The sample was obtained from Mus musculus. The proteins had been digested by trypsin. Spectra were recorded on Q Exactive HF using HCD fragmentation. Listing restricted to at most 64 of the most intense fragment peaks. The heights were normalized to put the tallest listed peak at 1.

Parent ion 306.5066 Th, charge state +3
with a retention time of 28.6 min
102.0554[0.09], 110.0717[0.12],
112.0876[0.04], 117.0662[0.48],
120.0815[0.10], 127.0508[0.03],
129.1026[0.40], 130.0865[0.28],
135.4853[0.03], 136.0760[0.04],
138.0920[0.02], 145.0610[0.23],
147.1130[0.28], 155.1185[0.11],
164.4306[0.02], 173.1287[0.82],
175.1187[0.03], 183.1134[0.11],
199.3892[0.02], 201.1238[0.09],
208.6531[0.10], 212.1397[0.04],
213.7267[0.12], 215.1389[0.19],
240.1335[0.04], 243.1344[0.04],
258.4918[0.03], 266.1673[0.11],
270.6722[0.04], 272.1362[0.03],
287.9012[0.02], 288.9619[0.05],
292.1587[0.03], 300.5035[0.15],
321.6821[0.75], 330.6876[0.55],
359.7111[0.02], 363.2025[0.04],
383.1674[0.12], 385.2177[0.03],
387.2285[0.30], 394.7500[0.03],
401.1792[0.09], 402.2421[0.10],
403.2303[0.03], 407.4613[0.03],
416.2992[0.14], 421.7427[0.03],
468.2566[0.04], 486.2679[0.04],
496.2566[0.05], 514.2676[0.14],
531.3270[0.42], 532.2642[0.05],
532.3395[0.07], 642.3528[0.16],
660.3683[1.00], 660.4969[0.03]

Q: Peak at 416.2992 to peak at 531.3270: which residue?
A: The gap amounts to 115.0278; the matching residue is aspartate (D) at residue mass 115.0269.

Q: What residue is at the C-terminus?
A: K, lysine.

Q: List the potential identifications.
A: GSIEDRLK
Confidence in the match: confident, 98%
Other contenders: none found

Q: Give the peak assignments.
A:
660.3683 → y5
173.1287 → SI-CO internal
321.6821 → y5-H2O++
330.6876 → y5++
117.0662 → a2
531.3270 → y4
129.1026 → y1-H2O
387.2285 → y6++
130.0865 → y1-NH3
147.1130 → y1
145.0610 → b2
215.1389 → IE-CO internal
642.3528 → y5-H2O
300.5035 → p-H2O+++
416.2992 → y3
383.1674 → EDR-H2O internal
266.1673 → y4++
183.1134 → SI-H2O internal
208.6531 → y3++
201.1238 → SI internal
102.0554 → imm E
401.1792 → EDR internal
112.0876 → imm R-NH3
240.1335 → b3-H2O
243.1344 → IE internal
272.1362 → DR internal
385.2177 → DRL internal
421.7427 → y7-H2O++
127.0508 → b2-H2O

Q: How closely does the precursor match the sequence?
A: The error is +0.2 ppm, given a calculated m/z of 306.5065.

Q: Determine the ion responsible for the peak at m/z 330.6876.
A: It is y5++ at m/z 330.6876: the last 5 residues (EDRLK), charge 2+.

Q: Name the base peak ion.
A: The m/z 660.3683 peak is y5, meaning the last 5 residues (EDRLK), charge 1+.

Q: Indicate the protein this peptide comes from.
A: Nck-associated protein 1 (Nckap1, P28660), residues 1049 to 1056.